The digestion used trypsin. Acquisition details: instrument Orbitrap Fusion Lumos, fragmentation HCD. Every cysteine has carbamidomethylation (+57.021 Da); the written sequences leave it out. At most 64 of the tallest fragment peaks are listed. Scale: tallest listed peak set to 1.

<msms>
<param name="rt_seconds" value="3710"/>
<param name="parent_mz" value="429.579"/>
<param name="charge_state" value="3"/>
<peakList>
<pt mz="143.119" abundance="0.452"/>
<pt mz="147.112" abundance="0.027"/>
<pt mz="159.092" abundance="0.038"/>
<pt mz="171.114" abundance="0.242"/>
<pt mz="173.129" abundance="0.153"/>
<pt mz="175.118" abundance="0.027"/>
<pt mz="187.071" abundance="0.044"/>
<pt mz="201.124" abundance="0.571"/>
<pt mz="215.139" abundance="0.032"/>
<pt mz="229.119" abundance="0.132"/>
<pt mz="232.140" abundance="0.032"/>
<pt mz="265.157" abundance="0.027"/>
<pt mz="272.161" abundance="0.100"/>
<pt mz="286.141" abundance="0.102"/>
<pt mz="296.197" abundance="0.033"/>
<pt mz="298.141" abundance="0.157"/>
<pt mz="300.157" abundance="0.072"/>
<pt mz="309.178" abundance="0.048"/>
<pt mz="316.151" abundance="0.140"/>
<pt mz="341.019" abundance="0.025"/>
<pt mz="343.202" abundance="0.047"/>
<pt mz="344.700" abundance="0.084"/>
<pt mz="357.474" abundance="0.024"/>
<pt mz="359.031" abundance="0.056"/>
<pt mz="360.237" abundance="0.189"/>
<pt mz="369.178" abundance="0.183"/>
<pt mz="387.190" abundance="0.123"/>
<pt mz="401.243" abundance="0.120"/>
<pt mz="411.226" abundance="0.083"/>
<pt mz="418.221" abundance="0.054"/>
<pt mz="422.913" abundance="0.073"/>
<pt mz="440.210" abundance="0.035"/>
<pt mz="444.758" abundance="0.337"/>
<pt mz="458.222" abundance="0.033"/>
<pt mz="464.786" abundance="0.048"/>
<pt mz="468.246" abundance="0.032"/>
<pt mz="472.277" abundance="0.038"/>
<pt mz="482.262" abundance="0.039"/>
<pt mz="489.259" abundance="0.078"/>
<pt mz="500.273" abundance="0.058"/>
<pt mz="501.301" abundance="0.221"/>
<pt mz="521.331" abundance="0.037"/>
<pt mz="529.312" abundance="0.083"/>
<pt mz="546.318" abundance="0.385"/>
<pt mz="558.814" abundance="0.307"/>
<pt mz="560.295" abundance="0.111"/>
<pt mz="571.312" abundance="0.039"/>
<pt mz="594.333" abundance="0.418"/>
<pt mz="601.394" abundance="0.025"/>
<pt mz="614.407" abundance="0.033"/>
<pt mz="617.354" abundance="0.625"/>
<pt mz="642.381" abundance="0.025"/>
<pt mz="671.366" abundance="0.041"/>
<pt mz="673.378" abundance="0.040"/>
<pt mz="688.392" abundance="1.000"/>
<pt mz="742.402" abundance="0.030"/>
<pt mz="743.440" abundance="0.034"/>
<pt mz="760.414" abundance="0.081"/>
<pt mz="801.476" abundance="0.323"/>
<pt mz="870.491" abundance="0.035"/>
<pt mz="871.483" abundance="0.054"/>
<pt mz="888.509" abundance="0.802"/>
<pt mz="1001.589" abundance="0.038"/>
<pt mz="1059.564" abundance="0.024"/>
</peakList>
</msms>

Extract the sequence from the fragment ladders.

Charge 3+ and m/z 429.579 put the neutral mass of the precursor at 1285.715 Da.

y-ion series, C-terminus onward, starting at 19.018 (water plus a proton):
y1 147.112: +128.094 = K
y3 360.237: +213.125 = a mass that would fit G + R, or N + V
y4 546.318: +186.081 = W
y5 617.354: +71.036 = A
y6 688.392: +71.038 = A
y7 801.476: +113.084 = L/I
y8 888.509: +87.033 = S
y9 1001.589: +113.080 = L/I
Remaining mass between the last y ion and MH+: 285.13 = a mass that would fit E + R, or V + W

Reading the b ions from the N-terminus, with a proton (1.007) as the start:
b2 171.114: +170.107 = a mass that would fit A + V, or G + L/I
b3 286.141: +115.027 = D

Result: <gap 170.107>DLSLAAW<gap 213.125>K, incomplete where a mass is shown. Read L as L or I.

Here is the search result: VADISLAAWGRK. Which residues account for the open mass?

VA weighs 170.106, for the gap of 170.107.
GR weighs 213.123, for the gap of 213.125.
Whole peptide: calculated 1285.714 Da, measured 1285.715.

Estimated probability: 0.99
Assigned peaks:
143.119: a2
147.112: y1
159.092: imm. W
171.114: b2
173.129: internal IS-CO
187.071: internal AD
201.124: internal IS
229.119: internal DI
272.161: internal SLA
286.141: b3
298.141: internal DIS-H2O
300.157: internal ADI
309.178: y5 2+
316.151: internal DIS
344.700: y6 2+
360.237: y3
387.190: internal ADIS
401.243: y7 2+
444.758: y8 2+
468.246: b5-H2O
501.301: y9 2+
546.318: y4
558.814: y10 2+
594.333: y11 2+
617.354: y5
671.366: y6-NH3
688.392: y6
801.476: y7
870.491: y8-H2O
871.483: y8-NH3
888.509: y8
1001.589: y9